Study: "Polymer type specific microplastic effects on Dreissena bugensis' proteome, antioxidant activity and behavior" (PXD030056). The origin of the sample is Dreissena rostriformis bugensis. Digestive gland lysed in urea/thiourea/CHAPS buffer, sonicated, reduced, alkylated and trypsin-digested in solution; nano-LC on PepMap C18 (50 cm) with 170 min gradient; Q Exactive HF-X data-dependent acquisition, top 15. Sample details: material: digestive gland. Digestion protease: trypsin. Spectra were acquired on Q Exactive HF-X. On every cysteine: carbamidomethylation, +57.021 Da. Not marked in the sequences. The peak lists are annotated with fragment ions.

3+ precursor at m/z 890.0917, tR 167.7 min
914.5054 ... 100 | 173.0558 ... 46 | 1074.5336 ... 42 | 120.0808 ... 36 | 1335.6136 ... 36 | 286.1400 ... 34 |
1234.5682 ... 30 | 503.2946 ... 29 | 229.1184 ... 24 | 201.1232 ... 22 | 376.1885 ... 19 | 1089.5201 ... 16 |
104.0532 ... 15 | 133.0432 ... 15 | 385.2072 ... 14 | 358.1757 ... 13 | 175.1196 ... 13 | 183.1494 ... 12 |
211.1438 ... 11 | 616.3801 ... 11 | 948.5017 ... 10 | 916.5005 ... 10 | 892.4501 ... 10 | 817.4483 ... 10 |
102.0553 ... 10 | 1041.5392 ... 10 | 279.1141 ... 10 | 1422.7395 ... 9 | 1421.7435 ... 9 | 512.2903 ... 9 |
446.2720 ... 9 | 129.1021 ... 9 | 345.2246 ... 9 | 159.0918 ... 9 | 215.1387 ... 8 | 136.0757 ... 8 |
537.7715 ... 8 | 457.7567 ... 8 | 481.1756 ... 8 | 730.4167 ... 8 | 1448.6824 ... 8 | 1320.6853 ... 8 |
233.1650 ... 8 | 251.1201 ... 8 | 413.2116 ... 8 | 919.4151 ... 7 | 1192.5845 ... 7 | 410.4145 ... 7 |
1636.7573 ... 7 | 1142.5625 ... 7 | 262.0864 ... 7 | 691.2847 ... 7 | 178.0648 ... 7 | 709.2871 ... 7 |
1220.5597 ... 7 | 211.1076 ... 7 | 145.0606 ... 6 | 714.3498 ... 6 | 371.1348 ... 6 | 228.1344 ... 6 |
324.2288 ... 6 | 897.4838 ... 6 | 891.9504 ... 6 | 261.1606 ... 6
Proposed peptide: unknown